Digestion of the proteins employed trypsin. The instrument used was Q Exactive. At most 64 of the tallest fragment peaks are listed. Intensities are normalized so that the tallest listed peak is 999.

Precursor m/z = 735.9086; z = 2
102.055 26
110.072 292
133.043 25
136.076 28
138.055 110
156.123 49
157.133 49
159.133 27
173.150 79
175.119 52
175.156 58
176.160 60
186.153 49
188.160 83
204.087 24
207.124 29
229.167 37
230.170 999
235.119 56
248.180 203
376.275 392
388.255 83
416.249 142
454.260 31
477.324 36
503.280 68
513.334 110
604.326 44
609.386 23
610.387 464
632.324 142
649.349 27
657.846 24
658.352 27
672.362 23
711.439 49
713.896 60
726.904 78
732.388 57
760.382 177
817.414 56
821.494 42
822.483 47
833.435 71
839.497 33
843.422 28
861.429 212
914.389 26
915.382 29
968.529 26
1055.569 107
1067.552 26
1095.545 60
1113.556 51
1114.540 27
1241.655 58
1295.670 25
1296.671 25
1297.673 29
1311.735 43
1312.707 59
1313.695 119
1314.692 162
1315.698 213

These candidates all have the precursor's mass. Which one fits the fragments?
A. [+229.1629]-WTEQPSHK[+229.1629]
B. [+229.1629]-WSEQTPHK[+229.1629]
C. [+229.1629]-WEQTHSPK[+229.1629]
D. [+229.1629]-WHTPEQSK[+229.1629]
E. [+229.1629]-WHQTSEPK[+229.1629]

Final answer: B, [+229.1629]-WSEQTPHK[+229.1629]. The matched b and y ions number 5 for A, 13 for B, 4 for C, 4 for D and 4 for E.

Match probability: 99%
Matched peaks:
m/z 376.275: y1
m/z 513.334: y2
m/z 610.387: y3
m/z 711.439: y4
m/z 839.497: y5
m/z 968.529: y6
m/z 1055.569: y7
m/z 416.249: b1
m/z 503.280: b2
m/z 632.324: b3
m/z 760.382: b4
m/z 861.429: b5
m/z 1095.545: b7
m/z 843.422: b5-H2O
m/z 388.255: a1
m/z 604.326: a3
m/z 732.388: a4
m/z 833.435: a5
m/z 1067.552: a7
m/z 726.904: precursor-H2O++
m/z 207.124: int. PH-CO
m/z 235.119: int. PH
m/z 102.055: immonium E
m/z 110.072: immonium H
m/z 230.170: tag ion